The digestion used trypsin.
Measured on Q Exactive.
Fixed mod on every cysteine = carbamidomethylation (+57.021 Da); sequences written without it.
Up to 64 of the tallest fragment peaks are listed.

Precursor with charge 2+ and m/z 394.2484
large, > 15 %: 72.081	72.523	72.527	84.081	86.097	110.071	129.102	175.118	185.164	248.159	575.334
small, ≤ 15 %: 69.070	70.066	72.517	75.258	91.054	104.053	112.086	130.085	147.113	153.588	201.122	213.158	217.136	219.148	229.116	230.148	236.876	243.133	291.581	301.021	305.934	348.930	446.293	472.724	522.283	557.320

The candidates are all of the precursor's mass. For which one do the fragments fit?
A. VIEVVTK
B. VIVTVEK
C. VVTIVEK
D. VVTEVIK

Candidate A. Matched b and y fragment ions: 5 for A, 3 for B, 1 for C and 1 for D.

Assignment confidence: 0.95
Peak labels: imm V = 72.081 | imm K-NH3 = 84.081 | imm L/I = 86.097 | y(1)-H2O+ = 129.102 | y(1)-NH3+ = 130.085 | y(1)+ = 147.113 | a(2)+ = 185.164 | int(VT) = 201.122 | b(2)+ = 213.158 | int(EV) = 229.116 | y(2)-H2O+ = 230.148 | int(IE) = 243.133 | y(2)+ = 248.159 | y(4)+ = 446.293 | y(5)-H2O+ = 557.320 | y(5)+ = 575.334